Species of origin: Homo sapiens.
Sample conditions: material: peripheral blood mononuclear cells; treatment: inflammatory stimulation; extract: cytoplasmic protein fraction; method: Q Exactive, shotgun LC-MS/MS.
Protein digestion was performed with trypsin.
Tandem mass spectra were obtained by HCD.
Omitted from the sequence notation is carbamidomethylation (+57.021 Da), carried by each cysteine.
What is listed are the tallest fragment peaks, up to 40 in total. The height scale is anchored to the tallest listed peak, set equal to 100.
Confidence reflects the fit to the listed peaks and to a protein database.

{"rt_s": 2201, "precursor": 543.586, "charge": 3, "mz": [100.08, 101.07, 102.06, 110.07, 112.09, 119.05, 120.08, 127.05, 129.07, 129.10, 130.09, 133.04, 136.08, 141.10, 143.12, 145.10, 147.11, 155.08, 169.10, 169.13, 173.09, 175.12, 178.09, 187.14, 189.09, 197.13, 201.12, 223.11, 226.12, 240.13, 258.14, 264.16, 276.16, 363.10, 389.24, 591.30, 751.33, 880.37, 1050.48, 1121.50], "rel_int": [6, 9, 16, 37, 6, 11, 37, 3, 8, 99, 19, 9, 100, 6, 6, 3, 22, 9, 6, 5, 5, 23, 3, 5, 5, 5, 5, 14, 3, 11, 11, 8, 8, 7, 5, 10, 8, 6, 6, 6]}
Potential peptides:
* YSEKAGLECSDIEK, probability 99%
PTMs: only the fixed ones | Elemental formula: C68H109N17O27S | Calculated monoisotopic mass: 1627.7400 Da | Share of listed intensity explained: 59% | Observed mass: 1627.736 Da
Peak annotations: 147.11 [y1] | 276.16 [y2] | 389.24 [y3] | 591.30 [y5] | 751.33 [y6] | 880.37 [y7] | 1050.48 [y9] | 129.10 [y1-H2O] | 130.09 [y1-NH3] | 258.14 [y2-H2O] | 223.11 [a2] | 363.10 [int(CSD)] | 102.06 [E immonium] | 133.04 [C(cam) immonium] | 136.08 [Y immonium]